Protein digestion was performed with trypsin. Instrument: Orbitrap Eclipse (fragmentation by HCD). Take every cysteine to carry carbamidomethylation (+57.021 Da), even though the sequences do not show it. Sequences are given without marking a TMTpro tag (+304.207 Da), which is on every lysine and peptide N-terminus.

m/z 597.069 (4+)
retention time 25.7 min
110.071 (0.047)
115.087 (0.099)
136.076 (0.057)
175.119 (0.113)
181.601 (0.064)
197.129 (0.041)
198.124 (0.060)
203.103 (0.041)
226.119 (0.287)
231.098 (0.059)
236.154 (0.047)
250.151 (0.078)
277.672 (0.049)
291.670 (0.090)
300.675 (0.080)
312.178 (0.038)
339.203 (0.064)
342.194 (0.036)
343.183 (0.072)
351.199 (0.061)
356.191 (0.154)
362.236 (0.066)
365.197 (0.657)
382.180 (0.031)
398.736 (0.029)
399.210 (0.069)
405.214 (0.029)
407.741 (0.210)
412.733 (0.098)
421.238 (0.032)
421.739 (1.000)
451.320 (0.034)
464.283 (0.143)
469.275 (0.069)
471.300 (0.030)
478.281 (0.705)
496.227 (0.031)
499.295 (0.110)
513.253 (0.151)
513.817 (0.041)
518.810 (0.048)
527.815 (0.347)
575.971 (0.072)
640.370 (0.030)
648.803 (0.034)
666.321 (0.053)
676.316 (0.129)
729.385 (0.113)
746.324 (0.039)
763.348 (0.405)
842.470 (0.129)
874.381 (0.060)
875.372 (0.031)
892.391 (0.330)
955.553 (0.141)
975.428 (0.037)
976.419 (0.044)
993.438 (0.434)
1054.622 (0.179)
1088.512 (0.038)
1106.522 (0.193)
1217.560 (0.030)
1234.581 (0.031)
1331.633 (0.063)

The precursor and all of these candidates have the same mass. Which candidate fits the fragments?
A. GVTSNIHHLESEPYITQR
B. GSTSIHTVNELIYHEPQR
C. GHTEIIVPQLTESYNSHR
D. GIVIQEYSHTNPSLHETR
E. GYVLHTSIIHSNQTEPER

Answer C: GHTEIIVPQLTESYNSHR. The number of matched b and y ions is 2 for A, 3 for B, 26 for C, 3 for D and 2 for E.

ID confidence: 99%
Explained peaks: 110.071 (imm(H)), 136.076 (imm(Y)), 175.119 (y1), 197.129 (VP internal), 198.124 (PQ-CO internal), 203.103 (TE-CO internal), 226.119 (PQ internal), 231.098 (TE internal), 250.151 (b2++), 291.670 (b3-H2O++), 300.675 (b3++), 312.178 (y2), 339.203 (PQL internal), 356.191 (b4-H2O++), 362.236 (b1), 365.197 (b4++), 382.180 (y6++), 399.210 (y3), 412.733 (b5-H2O++), 421.739 (b5++), 469.275 (b6-H2O++), 471.300 (a2), 478.281 (b6++), 496.227 (y4-NH3), 499.295 (b2), 513.253 (y4), 518.810 (b7-H2O++), 527.815 (b7++), 640.370 (b9++), 666.321 (y11++), 676.316 (y5), 729.385 (b4), 746.324 (y6-NH3), 763.348 (y6), 842.470 (b5), 874.381 (y7-H2O), 875.372 (y7-NH3), 892.391 (y7), 955.553 (b6), 975.428 (y8-H2O), 976.419 (y8-NH3), 993.438 (y8), 1054.622 (b7), 1088.512 (y9-H2O), 1106.522 (y9), 1217.560 (y10-NH3), 1234.581 (y10), 1331.633 (y11)